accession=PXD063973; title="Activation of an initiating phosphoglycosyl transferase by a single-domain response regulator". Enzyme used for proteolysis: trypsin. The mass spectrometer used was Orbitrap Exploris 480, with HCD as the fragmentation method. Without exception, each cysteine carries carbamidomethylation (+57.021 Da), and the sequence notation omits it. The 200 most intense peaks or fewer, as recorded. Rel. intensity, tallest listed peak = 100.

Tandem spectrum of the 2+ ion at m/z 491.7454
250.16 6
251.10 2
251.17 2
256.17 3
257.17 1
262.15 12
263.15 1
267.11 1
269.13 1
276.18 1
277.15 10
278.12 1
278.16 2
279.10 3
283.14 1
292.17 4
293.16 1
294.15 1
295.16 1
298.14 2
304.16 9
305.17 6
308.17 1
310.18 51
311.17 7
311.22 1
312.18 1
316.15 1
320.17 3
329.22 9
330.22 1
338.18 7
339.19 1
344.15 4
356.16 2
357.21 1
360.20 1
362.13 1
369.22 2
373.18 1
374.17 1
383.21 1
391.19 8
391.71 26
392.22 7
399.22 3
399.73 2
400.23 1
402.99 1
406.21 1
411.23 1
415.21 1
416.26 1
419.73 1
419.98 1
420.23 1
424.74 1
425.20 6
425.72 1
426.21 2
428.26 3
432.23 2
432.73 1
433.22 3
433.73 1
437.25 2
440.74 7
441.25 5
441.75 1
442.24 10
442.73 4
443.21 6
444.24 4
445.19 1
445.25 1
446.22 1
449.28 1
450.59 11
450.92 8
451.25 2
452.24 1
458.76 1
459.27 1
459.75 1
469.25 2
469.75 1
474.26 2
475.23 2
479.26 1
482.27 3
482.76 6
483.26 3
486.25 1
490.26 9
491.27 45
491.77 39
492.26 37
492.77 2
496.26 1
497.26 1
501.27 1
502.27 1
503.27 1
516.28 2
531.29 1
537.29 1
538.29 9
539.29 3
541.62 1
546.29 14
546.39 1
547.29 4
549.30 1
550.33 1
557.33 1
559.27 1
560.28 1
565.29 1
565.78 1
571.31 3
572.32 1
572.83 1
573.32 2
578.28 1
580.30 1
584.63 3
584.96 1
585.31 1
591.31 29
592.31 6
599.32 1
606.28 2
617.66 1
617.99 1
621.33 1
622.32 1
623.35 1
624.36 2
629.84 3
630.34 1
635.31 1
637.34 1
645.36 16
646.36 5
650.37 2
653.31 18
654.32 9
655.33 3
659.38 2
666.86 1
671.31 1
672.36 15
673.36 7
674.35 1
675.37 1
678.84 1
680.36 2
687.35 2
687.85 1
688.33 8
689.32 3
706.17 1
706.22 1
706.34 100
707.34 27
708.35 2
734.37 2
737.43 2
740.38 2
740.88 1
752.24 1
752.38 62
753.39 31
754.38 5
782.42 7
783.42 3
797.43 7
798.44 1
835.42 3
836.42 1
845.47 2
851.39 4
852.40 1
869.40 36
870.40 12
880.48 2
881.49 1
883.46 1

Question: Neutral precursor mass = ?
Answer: Neutral mass: 981.476 Da; formula: (m/z − 1.00728) × 2.

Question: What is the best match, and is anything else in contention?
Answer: LYDTVESR 99%

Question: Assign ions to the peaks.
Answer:
  262.15 y2
  391.19 y3
  591.31 y5
  706.34 y6
  869.40 y7
  277.15 b2
  373.18 y3-H2O
  688.33 y6-H2O
  851.39 y7-H2O
  374.17 b3-H2O
  298.14 int. DTV-H2O
  316.15 int. DTV
  263.15 y2 isotope
  278.16 b2 isotope
  592.31 y5 isotope
  707.34 y6 isotope
  708.35 y6 2nd isotope
  870.40 y7 isotope
Probable co-eluting peptide: TKVDIDYK [z=2] - y2 310.18, b3 329.22, y3 425.20, b4 444.24, y4 538.29, b5 557.33, y5 653.31, b6 672.36, y6 752.38, b7 835.42, y7 880.48